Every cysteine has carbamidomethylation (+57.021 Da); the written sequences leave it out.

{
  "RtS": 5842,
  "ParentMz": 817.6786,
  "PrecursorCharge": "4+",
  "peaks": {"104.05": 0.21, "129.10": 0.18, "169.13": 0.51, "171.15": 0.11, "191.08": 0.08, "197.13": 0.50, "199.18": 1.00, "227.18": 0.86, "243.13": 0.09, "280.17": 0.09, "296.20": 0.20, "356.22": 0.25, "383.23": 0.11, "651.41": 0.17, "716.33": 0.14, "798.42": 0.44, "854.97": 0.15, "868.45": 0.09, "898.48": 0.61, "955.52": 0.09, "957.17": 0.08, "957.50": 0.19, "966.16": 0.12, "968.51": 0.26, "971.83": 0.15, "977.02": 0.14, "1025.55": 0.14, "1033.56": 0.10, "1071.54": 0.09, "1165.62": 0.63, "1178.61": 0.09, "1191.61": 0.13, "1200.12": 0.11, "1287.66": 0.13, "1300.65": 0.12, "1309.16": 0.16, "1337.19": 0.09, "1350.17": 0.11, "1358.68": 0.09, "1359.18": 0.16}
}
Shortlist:
1. LLEPVVSMSDMLR(cit)SLSNTKPTVNEHDLLK [0.70]
2. LLEPVVSMSDMLRSLSN(deam)TKPTVNEHDLLK [0.20]
The fragments leave the site open.
Protein: Vacuolar protein sorting-associated protein 4B (VPS4B, O75351) | Residues: 404-432 | Observed mass: 3266.685 Da
Assignments for the leading candidate:
ion	m/z
Imm-M	104.05
y(1)-H2O	129.10
int(PV-CO)	169.13
int(PV)	197.13
a(2)	199.18
b(2)	227.18
int(LE)	243.13
int(PVV)	296.20
b(3)	356.22
int(PVVS)	383.23
b(6)	651.41
y(14) 2+	798.42
y(15) 2+	854.97
y(7)	868.45
y(16) 2+	898.48
y(17)-NH3 2+	968.51
y(17) 2+	977.02
y(18) 2+	1033.56
b(10)	1071.54
y(10)	1165.62
b(22)-H2O 2+	1191.61
y(21) 2+	1200.12
y(23)-NH3 2+	1300.65
y(23) 2+	1309.16
y(24)-NH3 2+	1350.17
y(24) 2+	1358.68
y(24) 2+ isotope	1359.18

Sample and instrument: Organism: Homo sapiens. Sample details: material: saliva; clinical group: healthy; fraction: 3. The digestion used trypsin. MS/MS fragmentation: HCD.